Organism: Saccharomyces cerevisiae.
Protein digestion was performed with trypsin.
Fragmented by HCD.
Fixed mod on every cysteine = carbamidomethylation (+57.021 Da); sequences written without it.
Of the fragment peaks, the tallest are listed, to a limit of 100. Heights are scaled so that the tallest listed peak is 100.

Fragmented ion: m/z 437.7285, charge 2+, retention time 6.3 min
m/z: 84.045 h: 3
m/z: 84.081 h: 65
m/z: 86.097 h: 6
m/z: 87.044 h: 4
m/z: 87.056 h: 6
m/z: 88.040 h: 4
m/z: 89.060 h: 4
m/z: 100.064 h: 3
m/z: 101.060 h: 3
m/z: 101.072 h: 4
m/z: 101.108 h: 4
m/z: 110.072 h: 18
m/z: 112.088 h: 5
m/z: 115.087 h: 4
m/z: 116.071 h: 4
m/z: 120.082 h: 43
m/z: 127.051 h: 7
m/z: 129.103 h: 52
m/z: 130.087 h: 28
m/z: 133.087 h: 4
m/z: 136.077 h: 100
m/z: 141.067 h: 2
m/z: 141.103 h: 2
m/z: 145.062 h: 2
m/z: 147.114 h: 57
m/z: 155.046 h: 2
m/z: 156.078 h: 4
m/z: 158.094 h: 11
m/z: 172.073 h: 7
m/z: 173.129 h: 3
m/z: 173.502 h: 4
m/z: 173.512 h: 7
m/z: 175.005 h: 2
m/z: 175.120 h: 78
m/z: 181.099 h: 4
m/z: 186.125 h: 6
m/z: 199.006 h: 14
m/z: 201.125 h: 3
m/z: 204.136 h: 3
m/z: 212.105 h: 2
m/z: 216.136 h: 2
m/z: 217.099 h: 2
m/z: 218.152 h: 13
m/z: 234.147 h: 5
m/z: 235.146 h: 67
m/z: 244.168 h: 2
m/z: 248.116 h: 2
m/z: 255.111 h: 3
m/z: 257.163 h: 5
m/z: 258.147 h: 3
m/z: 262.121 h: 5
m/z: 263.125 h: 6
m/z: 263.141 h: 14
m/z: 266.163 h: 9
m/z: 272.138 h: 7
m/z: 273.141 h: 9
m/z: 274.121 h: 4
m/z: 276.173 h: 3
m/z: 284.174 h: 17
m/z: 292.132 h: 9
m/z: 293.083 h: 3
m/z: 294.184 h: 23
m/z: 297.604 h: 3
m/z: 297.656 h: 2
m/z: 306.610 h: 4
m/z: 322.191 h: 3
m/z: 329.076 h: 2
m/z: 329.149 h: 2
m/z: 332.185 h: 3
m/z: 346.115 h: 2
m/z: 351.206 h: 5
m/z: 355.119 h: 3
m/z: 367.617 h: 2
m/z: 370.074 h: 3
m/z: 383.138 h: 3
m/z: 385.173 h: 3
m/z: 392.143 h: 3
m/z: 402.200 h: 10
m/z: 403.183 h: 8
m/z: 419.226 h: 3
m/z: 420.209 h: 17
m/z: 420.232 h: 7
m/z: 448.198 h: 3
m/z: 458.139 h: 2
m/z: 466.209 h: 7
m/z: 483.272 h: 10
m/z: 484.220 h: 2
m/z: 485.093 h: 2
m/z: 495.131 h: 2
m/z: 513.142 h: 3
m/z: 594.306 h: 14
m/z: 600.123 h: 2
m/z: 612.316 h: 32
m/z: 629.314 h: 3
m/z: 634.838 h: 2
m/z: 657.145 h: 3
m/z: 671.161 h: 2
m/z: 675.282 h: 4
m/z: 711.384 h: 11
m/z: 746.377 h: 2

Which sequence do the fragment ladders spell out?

Neutral mass 873.442 Da (precursor m/z 437.7285, 2+).

The y series is read from the C-terminus and starts from water plus a proton (19.018):
y1 147.114: +128.096 = K
y2 284.174: +137.060 = H
y4 483.272: +199.098 = perhaps A + Q (order unknown)
y5 612.316: +129.044 = E
y6 711.384: +99.068 = V
MH+ minus the last y ion: 163.07 = Y

Reading, N- to C-terminus: YVE{199.098}HK (unresolved stretches are given as masses).

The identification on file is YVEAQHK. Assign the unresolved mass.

199.098 = AQ (calculated 199.096)
The peptide's calculated mass is 873.434 Da.

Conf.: 0.95
Labelled peaks:
84.045: immonium E-H2O
84.081: immonium K-NH3
101.072: immonium Q
101.108: immonium K
110.072: immonium H
129.103: y1-H2O
130.087: y1-NH3
136.077: immonium Y
147.114: y1
235.146: a2
263.141: b2
266.163: y2-H2O
284.174: y2
297.656: y5-H2O²⁺
329.149: internal EAQ
466.209: internal EAQH
483.272: y4
594.306: y5-H2O
612.316: y5
711.384: y6